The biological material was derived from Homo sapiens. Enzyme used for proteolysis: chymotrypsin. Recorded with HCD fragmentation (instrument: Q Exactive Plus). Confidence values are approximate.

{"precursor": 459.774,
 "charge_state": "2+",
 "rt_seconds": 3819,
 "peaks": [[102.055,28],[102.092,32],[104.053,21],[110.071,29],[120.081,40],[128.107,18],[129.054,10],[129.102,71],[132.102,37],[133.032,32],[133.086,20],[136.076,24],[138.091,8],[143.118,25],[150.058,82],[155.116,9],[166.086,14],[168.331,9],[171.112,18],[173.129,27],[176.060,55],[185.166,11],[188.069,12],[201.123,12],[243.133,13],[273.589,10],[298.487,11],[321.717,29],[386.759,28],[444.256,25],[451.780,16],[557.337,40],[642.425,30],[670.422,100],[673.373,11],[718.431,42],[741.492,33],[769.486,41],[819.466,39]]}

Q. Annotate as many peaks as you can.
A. 150.058 (y(1) +M), 718.431 (y(6)), 819.466 (y(7) +T), 201.123 (b(2) +VT), 444.256 (b(4) +SR), 557.337 (b(5) +I), 670.422 (b(6) +I), 769.486 (b(7) +V), 173.129 (a(2)), 642.425 (a(6)), 741.492 (a(7)), 104.053 (Imm-M)

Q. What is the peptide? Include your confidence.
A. VTSRIIVM [high]

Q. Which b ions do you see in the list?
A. b2, b4, b5, b6 and b7.

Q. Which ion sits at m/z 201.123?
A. The peak at m/z 201.123 comes from b(2), that is, the first 2 residues (VT), charge 1+.

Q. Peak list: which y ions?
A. y1, y6 and y7.

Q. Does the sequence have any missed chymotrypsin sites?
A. None.